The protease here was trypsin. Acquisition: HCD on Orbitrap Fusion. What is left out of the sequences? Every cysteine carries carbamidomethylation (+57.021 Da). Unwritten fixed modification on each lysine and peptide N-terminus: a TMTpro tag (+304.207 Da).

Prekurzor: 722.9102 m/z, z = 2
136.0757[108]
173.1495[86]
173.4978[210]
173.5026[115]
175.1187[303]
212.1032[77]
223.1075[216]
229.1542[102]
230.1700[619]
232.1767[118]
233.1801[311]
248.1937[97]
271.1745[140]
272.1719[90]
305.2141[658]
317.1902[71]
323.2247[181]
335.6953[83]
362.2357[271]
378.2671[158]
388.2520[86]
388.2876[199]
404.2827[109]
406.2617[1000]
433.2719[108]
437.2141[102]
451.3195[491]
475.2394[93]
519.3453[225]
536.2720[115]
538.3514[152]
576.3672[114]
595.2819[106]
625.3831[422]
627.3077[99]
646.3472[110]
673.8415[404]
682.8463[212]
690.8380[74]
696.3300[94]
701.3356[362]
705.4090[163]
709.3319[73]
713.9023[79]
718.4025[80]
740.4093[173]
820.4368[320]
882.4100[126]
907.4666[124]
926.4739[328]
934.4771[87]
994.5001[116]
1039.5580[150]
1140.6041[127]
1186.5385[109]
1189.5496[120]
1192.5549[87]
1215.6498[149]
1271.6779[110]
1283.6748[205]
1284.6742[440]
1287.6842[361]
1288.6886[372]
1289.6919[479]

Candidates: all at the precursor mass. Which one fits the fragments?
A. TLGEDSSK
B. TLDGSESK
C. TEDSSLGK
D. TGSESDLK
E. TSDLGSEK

TLGEDSSK, labeled A.

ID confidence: high
Fragment ions:
451.3195,y1
538.3514,y2
625.3831,y3
740.4093,y4
926.4739,y6
1039.5580,y7
406.2617,b1
519.3453,b2
576.3672,b3
705.4090,b4
820.4368,b5
907.4666,b6
994.5001,b7
378.2671,a1
713.9023,precursor-H2O++
305.2141,whole tag